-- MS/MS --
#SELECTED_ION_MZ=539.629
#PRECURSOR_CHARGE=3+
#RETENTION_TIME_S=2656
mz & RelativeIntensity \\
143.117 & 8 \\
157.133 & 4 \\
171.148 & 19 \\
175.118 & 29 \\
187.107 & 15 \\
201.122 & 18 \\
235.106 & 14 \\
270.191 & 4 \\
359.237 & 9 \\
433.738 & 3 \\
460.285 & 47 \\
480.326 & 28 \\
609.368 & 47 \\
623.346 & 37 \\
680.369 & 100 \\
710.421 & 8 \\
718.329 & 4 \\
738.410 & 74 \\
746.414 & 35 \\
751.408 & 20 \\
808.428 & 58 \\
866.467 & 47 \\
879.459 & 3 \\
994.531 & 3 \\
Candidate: RLPLEEAGAGYTALR (prob. 0.99)
Mods: none
Elemental formula: C71H117N21O22
Monoisotopic mass: 1615.8682 Da
Explained intensity: 80%
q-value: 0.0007
Neutral mass: 1615.865 Da
Order not fixed by the main ion series: R1-L2, P3-L4, A13-L14
Identified fragments:
680.369 → y6+
738.410 → b6+
808.428 → y8+
609.368 → b5+
460.285 → y4+
866.467 → b8+
623.346 → y5+
175.118 → y1+
480.326 → b4+
751.408 → y7+
359.237 → y3+
270.191 → b2+
879.459 → y9+
994.531 → b10+
433.738 → b8++

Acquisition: Digest: trypsin. The experiment used Q Exactive as its mass spectrometer.